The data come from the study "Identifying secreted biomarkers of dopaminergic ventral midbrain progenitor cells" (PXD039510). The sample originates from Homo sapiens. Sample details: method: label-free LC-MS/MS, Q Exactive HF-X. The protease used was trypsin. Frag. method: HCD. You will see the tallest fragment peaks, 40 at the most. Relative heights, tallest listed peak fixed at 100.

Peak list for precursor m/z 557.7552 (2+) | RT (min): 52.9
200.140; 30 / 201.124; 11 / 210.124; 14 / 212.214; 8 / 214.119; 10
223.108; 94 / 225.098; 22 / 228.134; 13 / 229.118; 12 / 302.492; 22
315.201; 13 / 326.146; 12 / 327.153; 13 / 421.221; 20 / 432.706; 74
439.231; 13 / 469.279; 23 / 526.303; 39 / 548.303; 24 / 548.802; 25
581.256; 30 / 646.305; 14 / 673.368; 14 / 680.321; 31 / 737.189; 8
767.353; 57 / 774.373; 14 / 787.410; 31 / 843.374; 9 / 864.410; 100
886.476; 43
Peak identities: a(2) at 223.108 | y(7)(2+) at 432.706 | y(4) at 581.256 | y(5) at 680.321 | y(6) at 767.353 | y(7) at 864.410
Top hit: SYPSVC[+119.0041]ALR, 85%; other, 15%
Modifications: cysteinylation on C6; Precursor error: +1.0 ppm; Bond coverage: 4 of 8; Protein: Insulin-like growth factor-binding protein-like 1 (IGFBPL1, Q8WX77); Residues: 121-129; Organism: Homo sapiens